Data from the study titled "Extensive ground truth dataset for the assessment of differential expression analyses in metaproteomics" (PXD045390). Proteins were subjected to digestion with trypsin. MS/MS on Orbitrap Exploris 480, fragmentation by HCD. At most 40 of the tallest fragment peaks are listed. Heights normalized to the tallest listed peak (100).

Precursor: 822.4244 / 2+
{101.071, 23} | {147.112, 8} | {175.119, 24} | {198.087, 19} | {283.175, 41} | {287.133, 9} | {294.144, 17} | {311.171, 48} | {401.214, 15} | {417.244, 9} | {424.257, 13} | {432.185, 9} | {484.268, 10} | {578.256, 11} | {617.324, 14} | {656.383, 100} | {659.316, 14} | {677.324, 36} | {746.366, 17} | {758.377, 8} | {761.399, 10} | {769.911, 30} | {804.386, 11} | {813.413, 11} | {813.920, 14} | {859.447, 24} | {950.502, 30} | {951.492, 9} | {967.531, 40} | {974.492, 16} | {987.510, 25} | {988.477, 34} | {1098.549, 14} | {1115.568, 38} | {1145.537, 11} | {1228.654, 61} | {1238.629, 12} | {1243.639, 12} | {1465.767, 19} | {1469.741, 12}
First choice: GGATYQVPVDVRPER - probable
Precursor error: -5.1 ppm
Explained intensity: 46%
Cleavages seen: 6 of 14
Cleavage: one end was not made by the enzyme
Fragment assignments: [(175.119, "y1"), (401.214, "y3"), (656.383, "y5"), (967.531, "y8"), (484.268, "y8++"), (287.133, "b4"), (578.256, "b6"), (677.324, "b7"), (988.477, "b10"), (1243.639, "b12"), (1469.741, "b14"), (950.502, "y8-NH3"), (432.185, "b5-H2O"), (659.316, "b7-H2O"), (813.920, "precursor-NH3++"), (424.257, "QVPV internal"), (101.071, "imm. Q")]